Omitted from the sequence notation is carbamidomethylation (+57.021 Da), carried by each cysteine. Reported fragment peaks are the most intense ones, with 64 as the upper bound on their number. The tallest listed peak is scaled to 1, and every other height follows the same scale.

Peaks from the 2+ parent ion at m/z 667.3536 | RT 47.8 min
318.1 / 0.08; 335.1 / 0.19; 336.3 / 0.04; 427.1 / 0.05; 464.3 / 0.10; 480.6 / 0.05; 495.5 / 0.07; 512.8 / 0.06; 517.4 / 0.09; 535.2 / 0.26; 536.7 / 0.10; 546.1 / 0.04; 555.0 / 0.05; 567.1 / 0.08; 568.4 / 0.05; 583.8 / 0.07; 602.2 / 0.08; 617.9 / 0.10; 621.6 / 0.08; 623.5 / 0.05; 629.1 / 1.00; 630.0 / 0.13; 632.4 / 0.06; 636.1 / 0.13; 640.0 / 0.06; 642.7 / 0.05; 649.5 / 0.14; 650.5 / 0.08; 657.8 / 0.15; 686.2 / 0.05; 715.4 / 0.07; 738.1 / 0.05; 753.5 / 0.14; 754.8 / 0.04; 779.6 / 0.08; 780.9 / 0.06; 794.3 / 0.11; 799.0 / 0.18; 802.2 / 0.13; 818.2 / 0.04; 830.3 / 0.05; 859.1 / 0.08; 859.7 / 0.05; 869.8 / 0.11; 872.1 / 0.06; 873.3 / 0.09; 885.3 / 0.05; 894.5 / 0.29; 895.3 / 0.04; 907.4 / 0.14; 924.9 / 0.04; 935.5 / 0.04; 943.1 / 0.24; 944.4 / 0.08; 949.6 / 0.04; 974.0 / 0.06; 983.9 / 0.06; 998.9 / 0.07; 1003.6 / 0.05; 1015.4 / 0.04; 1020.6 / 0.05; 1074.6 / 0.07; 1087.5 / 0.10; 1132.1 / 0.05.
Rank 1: VTLLQLMAECR
How sure: 99%
Lower-ranked matches: -
Modifications: only the fixed ones; Share of listed intensity explained: 17%; Backbone bonds with an ion: 7 of 10; Protein: MotA/TolQ/ExbB proton channel (Amuc_0548, B2UP16); Residues: 87-97; Species: Akkermansia muciniphila; Observed mass: 1332.693 Da; Order not fixed by the main ion series: T2-L3, L6-M7, C10-R11
Labelled peaks: 318.1 -> y(2)-NH3, 335.1 -> y(2), 464.3 -> y(3), 517.4 -> y(4)-H2O, 535.2 -> y(4), 617.9 -> y(10)²⁺, 779.6 -> y(6), 907.4 -> y(7), 1020.6 -> y(8)

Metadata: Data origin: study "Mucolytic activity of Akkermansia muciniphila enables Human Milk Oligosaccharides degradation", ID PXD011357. Species of origin: Akkermansia muciniphila ATCC BAA-835. The proteins were cleaved with trypsin. Instrument and fragmentation method: LTQ Orbitrap, CID. Fragment m/z values are accurate only to about 0.5.